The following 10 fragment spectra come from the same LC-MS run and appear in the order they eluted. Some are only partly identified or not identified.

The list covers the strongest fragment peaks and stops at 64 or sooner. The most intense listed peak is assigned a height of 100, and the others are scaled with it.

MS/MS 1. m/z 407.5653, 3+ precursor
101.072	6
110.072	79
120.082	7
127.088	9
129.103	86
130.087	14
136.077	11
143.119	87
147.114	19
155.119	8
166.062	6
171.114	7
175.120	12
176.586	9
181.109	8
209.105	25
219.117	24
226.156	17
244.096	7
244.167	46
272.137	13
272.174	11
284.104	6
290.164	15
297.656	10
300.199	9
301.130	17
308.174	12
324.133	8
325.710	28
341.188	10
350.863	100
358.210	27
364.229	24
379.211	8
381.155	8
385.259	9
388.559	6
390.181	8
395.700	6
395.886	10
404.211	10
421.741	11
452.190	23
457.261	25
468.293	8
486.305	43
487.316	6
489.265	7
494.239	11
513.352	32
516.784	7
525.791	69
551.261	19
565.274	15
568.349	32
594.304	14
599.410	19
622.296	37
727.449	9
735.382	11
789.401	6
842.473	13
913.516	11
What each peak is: 147.114 -> y1 +K; 244.167 -> y2 +P; 358.210 -> y3 +N; 486.305 -> y4 +K; 300.199 -> y5^2 +L; 727.449 -> y7 +GA; 364.229 -> y7^2; 842.473 -> y8 +D; 421.741 -> y8^2; 913.516 -> y9 +A; 457.261 -> y9^2; 525.791 -> y10^2 +H; 350.863 -> y10^3; 388.559 -> y11^3 +I; 171.114 -> b2 +GI; 308.174 -> b3 +H; 379.211 -> b4 +A; 494.239 -> b5 +D; 551.261 -> b6 +G; 622.296 -> b7 +A; 735.382 -> b8 +L; 489.265 -> b10^2 +KN; 129.103 -> y1-H2O; 130.087 -> y1-NH3; 226.156 -> y2-H2O; 341.188 -> y3-NH3; 468.293 -> y4-H2O; 516.784 -> y10-H2O^2; 290.164 -> b3-H2O; 143.119 -> a2; 594.304 -> a7; 181.109 -> int(HA-CO); 209.105 -> int(HA); 244.096 -> int(ADG); 324.133 -> int(HAD); 381.155 -> int(HADG); 110.072 -> immonium H
Assignment: GIHADGALKNPK, 99%
PTMs: none; Theoretical neutral mass: 1219.6673 Da; Backbone bonds with an ion: 11 of 11

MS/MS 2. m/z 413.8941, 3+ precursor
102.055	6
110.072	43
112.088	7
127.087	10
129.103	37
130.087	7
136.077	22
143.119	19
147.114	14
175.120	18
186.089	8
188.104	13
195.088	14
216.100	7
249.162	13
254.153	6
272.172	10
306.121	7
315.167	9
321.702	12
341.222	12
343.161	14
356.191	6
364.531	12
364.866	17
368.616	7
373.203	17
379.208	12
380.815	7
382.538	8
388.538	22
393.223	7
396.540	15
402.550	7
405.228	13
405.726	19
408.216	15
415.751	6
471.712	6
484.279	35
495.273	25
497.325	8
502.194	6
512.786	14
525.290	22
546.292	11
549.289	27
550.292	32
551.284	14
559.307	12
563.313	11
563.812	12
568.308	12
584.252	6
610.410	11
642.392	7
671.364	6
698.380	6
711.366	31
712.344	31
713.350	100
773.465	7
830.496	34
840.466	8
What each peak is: 147.114 -> y1 +K; 341.222 -> y3 +PP; 497.325 -> y4 +R; 249.162 -> y4^2; 610.410 -> y5 +I; 773.465 -> y6 +Y; 830.496 -> y7 +G; 415.751 -> y7^2; 484.279 -> y8^2 +H; 512.786 -> y9^2 +G; 563.313 -> y10^2 +T; 216.100 -> b2 +NT; 129.103 -> y1-H2O; 130.087 -> y1-NH3; 188.104 -> a2; 408.216 -> precursor-NH3^3; 110.072 -> immonium H; 112.088 -> immonium R-NH3; 136.077 -> immonium Y; 563.812 -> y10^2+i
Assignment: NTGHGYIRPPK, 99%
PTMs: none; Theoretical neutral mass: 1238.6520 Da; Backbone bonds with an ion: 9 of 10

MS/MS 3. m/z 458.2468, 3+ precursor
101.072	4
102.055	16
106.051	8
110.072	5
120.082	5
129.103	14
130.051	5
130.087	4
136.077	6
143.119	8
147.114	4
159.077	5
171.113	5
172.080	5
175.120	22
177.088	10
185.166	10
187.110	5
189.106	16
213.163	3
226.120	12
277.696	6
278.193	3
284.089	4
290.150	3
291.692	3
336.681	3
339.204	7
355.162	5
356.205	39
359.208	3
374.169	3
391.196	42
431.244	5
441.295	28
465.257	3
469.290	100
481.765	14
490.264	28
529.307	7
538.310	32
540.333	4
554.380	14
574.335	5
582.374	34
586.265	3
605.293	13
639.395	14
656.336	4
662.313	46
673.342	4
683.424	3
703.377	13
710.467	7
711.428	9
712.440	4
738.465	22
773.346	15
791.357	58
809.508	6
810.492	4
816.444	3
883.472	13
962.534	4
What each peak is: 175.120 -> y1 +R; 290.150 -> y2 +D; 391.196 -> y3 +T; 490.264 -> y4 +V; 605.293 -> y5 +D; 662.313 -> y6 +G; 791.357 -> y7 +E; 356.205 -> b3 +RAQ; 469.290 -> b4 +L; 582.374 -> b5 +I; 291.692 -> b5^2; 883.472 -> b8 +EGD; 374.169 -> y3-NH3; 773.346 -> y7-H2O; 441.295 -> a4; 554.380 -> a5; 101.072 -> immonium Q; 102.055 -> immonium E
Assignment: RAQLIEGDVTDR, 99%
PTMs: none; Theoretical neutral mass: 1371.7106 Da; Backbone bonds with an ion: 9 of 11; Protein match: Predicted transcriptional regulator with C-terminal CBS domains (SAMN02745219_02273, A0A1M6ICU8)

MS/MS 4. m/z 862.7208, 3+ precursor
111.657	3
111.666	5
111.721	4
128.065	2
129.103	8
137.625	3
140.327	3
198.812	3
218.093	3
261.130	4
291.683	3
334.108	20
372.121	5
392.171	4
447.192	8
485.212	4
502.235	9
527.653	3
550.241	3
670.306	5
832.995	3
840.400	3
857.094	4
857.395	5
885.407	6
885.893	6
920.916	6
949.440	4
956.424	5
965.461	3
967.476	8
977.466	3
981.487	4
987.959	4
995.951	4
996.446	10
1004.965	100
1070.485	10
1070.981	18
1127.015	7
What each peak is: 967.476 -> y9; 885.407 -> y17^2; 920.916 -> y18^2 +A; 956.424 -> y19^2 +A; 1004.965 -> y20^2 +P; 1070.485 -> y21^2 +M; 1127.015 -> y22^2 +L; 334.108 -> b3 +GEM[Oxidation]; 447.192 -> b4 +L; 995.951 -> y20-H2O^2; 996.446 -> y20-NH3^2; 261.130 -> int(M[Oxidation]L); 392.171 -> int(M[Oxidation]LM); 1070.981 -> y21^2+i
Assignment: GEM[Oxidation]LMPAAGVTNNDSDGNSSRYAGR, 90%
PTMs: oxidation on M3; Theoretical neutral mass: 2585.1235 Da; Backbone bonds with an ion: 7 of 24; Protein match: Aldehyde ferredoxin oxidoreductase (GFC01_00320, A0A6N7IN37)

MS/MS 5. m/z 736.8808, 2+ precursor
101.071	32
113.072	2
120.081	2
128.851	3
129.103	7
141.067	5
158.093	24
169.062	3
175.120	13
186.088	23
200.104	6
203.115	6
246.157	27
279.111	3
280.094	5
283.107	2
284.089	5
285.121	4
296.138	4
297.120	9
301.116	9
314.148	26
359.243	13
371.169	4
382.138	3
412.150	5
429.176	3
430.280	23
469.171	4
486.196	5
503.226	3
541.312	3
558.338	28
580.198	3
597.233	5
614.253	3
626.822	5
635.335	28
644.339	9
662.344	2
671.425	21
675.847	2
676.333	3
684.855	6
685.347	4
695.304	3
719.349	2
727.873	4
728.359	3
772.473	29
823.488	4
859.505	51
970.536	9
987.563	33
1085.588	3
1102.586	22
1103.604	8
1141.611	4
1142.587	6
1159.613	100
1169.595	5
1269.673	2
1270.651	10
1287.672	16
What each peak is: 175.120 -> y1 +R; 246.157 -> y2 +A; 359.243 -> y3 +I; 430.280 -> y4 +A; 558.338 -> y5 +Q; 671.425 -> y6 +L; 772.473 -> y7 +T; 859.505 -> y8 +S; 987.563 -> y9 +Q; 1102.586 -> y10 +D; 1159.613 -> y11 +G; 1287.672 -> y12 +Q; 644.339 -> y12^2; 186.088 -> b2 +NA; 314.148 -> b3 +Q; 371.169 -> b4 +G; 486.196 -> b5 +D; 614.253 -> b6 +Q; 541.312 -> y5-NH3; 970.536 -> y9-NH3; 1141.611 -> y11-H2O; 1142.587 -> y11-NH3; 1270.651 -> y12-NH3; 635.335 -> y12-H2O^2; 169.062 -> b2-NH3; 296.138 -> b3-H2O; 297.120 -> b3-NH3; 469.171 -> b5-NH3; 597.233 -> b6-NH3; 158.093 -> a2; 727.873 -> precursor-H2O^2; 200.104 -> int(AQ); 301.116 -> int(QGD); 429.176 -> int(QGDQ); 101.071 -> immonium Q
Assignment: NAQGDQSTLQAIAR, 99%
PTMs: none; Theoretical neutral mass: 1471.7379 Da; Backbone bonds with an ion: 12 of 13; Protein match: Putative ABC transport system substrate-binding protein (SAMN02745219_02680, A0A1M6JRJ3)

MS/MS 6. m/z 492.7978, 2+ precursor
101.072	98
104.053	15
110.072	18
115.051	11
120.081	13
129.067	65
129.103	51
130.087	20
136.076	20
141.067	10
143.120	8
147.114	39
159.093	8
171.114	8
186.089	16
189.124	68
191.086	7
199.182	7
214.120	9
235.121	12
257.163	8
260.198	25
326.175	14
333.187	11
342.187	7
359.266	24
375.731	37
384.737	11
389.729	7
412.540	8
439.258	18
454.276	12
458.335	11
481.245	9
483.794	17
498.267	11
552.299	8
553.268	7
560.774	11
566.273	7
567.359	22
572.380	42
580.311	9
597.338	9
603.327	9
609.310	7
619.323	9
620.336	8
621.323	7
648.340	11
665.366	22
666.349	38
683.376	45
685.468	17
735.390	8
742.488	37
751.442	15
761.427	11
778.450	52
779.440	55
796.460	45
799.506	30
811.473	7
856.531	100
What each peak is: 147.114 -> y1 +K; 260.198 -> y2 +L; 359.266 -> y3 +V; 458.335 -> y4 +V; 572.380 -> y5 +N; 685.468 -> y6 +L; 742.488 -> y7 +G; 799.506 -> y8 +G; 856.531 -> y9 +G; 129.067 -> b2 +GA; 186.089 -> b3 +G; 129.103 -> y1-H2O; 130.087 -> y1-NH3; 609.310 -> b8-NH3; 101.072 -> a2; 483.794 -> precursor-H2O^2
Assignment: GAGGGLNVVLK, 99%
PTMs: none; Theoretical neutral mass: 983.5764 Da; Backbone bonds with an ion: 9 of 10

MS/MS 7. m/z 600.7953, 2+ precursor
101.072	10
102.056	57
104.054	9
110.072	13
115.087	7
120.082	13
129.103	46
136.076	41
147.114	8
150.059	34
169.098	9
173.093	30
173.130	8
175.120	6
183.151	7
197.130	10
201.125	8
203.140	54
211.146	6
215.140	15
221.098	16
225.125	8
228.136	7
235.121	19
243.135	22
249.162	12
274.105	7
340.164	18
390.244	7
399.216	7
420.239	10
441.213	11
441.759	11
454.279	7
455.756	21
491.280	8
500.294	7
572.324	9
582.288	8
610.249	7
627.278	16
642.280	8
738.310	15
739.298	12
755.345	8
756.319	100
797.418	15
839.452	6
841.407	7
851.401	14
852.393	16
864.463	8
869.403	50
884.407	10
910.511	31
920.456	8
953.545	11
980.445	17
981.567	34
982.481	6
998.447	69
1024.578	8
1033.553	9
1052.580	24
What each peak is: 203.140 -> y2 +IA; 340.164 -> b3 +NPQ; 441.213 -> b4 +T; 627.278 -> b6 +GE; 756.319 -> b7 +E; 869.403 -> b8 +I; 998.447 -> b9 +E; 610.249 -> b6-NH3; 738.310 -> b7-H2O; 739.298 -> b7-NH3; 851.401 -> b8-H2O; 980.445 -> b9-H2O; 841.407 -> a8; 642.280 -> int(PQTGEE); 101.072 -> immonium Q; 102.056 -> immonium E
Assignment: NPQTGEEIEIA, 99%
PTMs: none; Theoretical neutral mass: 1199.5670 Da; Backbone bonds with an ion: 6 of 10; Protein match: DNA-binding protein HU-beta (SAMN02745219_01013, A0A1M6DV52)

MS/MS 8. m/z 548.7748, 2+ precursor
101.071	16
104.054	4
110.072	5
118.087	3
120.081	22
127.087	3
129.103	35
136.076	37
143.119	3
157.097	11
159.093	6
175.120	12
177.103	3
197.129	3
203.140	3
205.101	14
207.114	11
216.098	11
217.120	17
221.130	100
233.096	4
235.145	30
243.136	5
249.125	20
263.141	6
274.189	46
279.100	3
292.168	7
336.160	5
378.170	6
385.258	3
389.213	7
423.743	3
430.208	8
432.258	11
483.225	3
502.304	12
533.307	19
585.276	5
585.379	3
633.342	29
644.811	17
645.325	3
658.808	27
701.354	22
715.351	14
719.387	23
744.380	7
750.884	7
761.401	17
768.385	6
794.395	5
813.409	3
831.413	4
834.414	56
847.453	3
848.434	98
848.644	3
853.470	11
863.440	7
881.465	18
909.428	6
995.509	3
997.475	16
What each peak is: 175.120 -> y1 +R; 432.258 -> y4 +GLS; 533.307 -> y5 +T; 719.387 -> y6 +W; 834.414 -> y7 +D; 997.475 -> y8 +Y; 263.141 -> b2 +VY; 378.170 -> b3 +D; 235.145 -> a2; 136.076 -> immonium Y; 159.093 -> immonium W
Assignment: VYDWTGLSR, 90%
PTMs: none; Theoretical neutral mass: 1095.5349 Da; Backbone bonds with an ion: 6 of 8; Protein match: Quinone-modifying oxidoreductase subunit QmoC (SAMN02745219_03062, A0A1M6L5C9)

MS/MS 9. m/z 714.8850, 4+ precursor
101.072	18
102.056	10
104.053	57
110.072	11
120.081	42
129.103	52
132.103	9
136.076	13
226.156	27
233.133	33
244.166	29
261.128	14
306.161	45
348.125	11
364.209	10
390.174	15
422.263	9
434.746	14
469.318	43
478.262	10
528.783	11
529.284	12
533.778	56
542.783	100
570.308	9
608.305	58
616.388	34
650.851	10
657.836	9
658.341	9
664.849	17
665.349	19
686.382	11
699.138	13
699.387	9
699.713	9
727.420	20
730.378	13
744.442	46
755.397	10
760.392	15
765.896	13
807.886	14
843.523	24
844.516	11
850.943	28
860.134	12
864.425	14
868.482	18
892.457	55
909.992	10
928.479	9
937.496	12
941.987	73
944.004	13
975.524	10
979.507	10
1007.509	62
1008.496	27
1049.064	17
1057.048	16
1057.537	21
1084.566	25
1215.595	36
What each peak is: none
Assignment: unidentified

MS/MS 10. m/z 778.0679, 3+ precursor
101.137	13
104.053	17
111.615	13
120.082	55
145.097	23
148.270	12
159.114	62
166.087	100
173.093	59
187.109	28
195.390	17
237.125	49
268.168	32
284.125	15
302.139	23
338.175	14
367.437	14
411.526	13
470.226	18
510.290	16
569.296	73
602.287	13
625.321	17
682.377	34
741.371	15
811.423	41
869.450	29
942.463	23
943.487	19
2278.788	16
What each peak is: 166.087 -> y1 +F; 237.125 -> y2 +A; 338.175 -> y3 +T; 187.109 -> b2 +SV; 302.139 -> b3 +D; 470.226 -> b5 +PA; 569.296 -> b6 +V; 682.377 -> b7 +L; 811.423 -> b8 +E; 942.463 -> b9 +M; 284.125 -> b3-H2O; 159.114 -> a2; 145.097 -> int(TA-CO); 173.093 -> int(TA); 268.168 -> int(PAV); 104.053 -> immonium M; 120.082 -> immonium F
Assignment: SVDPAVLEMIDVAQEQGVITAF, 90%
PTMs: none; Theoretical neutral mass: 2331.1668 Da; Backbone bonds with an ion: 10 of 21; Protein match: Carbon monoxide dehydrogenase (SAMN02745219_00981, A0A1M6DNC7)

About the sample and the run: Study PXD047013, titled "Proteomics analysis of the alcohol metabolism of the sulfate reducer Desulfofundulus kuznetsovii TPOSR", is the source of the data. In terms of species, the sample is from Desulfofundulus sp. TPOSR. Sample conditions: strain: TPOSR (DSM 110707); genome: GCF_011393055.1; material: cells; treatment: methanol (20 mM) as electron donor; time: mid-exponential phase. The digest was prepared with trypsin. Acquired on Orbitrap Exploris 480 with HCD.